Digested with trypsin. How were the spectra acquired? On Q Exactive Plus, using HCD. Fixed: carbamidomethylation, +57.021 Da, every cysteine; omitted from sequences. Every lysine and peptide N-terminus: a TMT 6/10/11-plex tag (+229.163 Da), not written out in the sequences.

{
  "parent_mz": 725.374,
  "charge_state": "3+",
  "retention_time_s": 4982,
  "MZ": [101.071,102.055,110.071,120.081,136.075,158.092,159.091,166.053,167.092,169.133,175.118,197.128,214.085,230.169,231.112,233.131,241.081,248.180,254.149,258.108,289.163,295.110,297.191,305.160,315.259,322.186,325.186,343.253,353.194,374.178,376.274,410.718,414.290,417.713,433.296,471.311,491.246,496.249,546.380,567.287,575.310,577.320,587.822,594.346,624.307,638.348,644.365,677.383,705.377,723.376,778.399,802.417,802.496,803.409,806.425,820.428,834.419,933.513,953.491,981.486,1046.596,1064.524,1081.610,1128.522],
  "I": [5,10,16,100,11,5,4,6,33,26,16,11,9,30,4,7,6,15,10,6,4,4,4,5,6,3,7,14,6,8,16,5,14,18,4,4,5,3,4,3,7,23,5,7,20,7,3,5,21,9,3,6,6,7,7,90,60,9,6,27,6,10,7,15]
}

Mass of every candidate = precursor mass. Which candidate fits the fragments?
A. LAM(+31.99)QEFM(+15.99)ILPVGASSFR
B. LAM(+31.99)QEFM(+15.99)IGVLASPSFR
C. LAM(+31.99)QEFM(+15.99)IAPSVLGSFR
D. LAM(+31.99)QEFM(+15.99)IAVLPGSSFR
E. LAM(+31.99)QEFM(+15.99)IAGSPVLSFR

Answer: A
A count of matched b and y ions gives 17 for A, 11 for B, 11 for C, 12 for D and 11 for E.

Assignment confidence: 90%
Marked peaks: 101.071 (Imm-Q), 102.055 (Imm-E), 120.081 (Imm-F), 158.092 (y1-NH3), 169.133 (PV-CO internal), 175.118 (y1), 197.128 (PV internal), 230.169 (intact tag), 254.149 (PVG internal), 258.108 (QE internal), 295.110 (FM(+15.99) internal), 305.160 (y2-NH3), 315.259 (a1), 322.186 (y2), 325.186 (PVGA internal), 343.253 (b1), 410.718 (y8²⁺), 414.290 (b2), 496.249 (y4), 567.287 (y5), 577.320 (b3), 624.307 (y6), 677.383 (a4), 705.377 (b4), 723.376 (y7), 802.417 (y8-H2O), 803.409 (y8-NH3), 806.425 (a5), 820.428 (y8), 834.419 (b5), 933.513 (y9), 953.491 (a6), 981.486 (b6), 1046.596 (y10), 1064.524 (b7-CH4SO), 1128.522 (b7)